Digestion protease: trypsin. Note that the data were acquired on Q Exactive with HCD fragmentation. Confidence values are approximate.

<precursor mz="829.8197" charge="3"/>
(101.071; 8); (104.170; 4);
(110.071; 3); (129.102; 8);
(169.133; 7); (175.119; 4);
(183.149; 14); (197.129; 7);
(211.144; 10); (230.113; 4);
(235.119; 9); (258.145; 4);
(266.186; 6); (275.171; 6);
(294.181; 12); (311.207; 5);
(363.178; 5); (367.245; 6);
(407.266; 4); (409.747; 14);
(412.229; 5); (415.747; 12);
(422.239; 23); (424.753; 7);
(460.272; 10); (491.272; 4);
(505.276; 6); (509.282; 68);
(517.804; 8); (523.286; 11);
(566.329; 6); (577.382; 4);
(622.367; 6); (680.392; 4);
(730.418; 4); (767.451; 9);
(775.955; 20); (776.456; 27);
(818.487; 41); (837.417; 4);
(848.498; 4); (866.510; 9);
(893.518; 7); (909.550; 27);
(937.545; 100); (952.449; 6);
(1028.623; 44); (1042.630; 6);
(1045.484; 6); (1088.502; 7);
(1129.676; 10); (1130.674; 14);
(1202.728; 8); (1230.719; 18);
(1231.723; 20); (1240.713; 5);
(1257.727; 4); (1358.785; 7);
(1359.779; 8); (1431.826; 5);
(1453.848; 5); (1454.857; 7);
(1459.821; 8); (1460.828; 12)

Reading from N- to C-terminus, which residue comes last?
K, lysine.

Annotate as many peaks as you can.
275.171 = y2+ +QK, 412.229 = y3+ +H, 509.282 = y4+ +P, 622.367 = y5+ +I, 818.487 = y7+ +PV, 409.747 = y7++, 1028.623 = y9+ +PL, 1129.676 = y10+ +T, 1257.727 = y11+ +Q, 1453.848 = y13+ +PV, 775.955 = y14++ +P, 367.245 = b3+ +RPI, 577.382 = b5+ +PI, 866.510 = b8+ +STT, 937.545 = b9+ +A, 517.804 = b10++ +P, 566.329 = b11++ +P, 1230.719 = b12+ +V, 1358.785 = b13+ +Q, 1459.821 = b14+ +T, 730.418 = b14++, 129.102 = y1-H2O+, 258.145 = y2-NH3+, 491.272 = y4-H2O+, 1240.713 = y11-NH3+, 175.119 = b3-H2O++, 848.498 = b8-H2O+, 424.753 = b8-H2O++, 460.272 = b9-H2O++, 909.550 = a9+, 1202.728 = a12+, 1431.826 = a14+, 169.133 = PV-CO internal, 183.149 = PI-CO internal, 197.129 = PV internal, 211.144 = PI internal, 230.113 = QT internal, 235.119 = PH internal, 294.181 = PPV internal, 363.178 = PHQ internal, 407.266 = PLPV internal, 422.239 = PPVQ internal, 523.286 = PPVQT internal, 101.071 = immonium Q, 110.071 = immonium H, 776.456 = y14++ isotope, 1130.674 = y10+ isotope, 1231.723 = b12+ isotope, 1359.779 = b13+ isotope, 1454.857 = y13+ isotope, 1460.828 = b14+ isotope

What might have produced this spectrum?
- RPIPISTTAPPVQTPLPVIPHQK | near certain, 99%

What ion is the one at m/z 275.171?
m/z 275.171 is labelled y2+, which refers to the last 2 residues (QK), charge 1+.